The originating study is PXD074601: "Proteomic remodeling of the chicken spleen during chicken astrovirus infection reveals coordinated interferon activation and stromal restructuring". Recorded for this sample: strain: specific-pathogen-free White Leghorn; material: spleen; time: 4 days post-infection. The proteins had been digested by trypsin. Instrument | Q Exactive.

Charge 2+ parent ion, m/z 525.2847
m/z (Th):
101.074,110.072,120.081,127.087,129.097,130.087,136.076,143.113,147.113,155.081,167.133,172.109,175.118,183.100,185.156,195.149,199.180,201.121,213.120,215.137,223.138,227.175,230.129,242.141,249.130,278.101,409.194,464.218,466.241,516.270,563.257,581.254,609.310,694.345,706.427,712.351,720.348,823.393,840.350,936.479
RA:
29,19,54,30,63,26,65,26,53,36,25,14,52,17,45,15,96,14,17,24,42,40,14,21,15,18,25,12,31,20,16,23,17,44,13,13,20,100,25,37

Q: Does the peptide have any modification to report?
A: Negative.

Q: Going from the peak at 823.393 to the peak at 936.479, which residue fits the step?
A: A gap of 113.086 fits leucine or isoleucine (L/I), residue mass 113.084.

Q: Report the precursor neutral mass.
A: (m/z − 1.00728) × 2 = 1048.555 Da.

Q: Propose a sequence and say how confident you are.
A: ILELDQYR
Confidence: almost certain

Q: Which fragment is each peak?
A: 823.393 = y6, 199.180 = a2, 136.076 = imm(Y), 175.118 = y1, 694.345 = y5, 227.175 = b2, 936.479 = y7, 466.241 = y3, 516.270 = precursor-H2O++, 563.257 = y4-H2O

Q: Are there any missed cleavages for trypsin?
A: Missed sites: 0.

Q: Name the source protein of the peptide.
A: X-ray repair cross-complementing protein 5 (XRCC6, O93257), residues 138 to 145.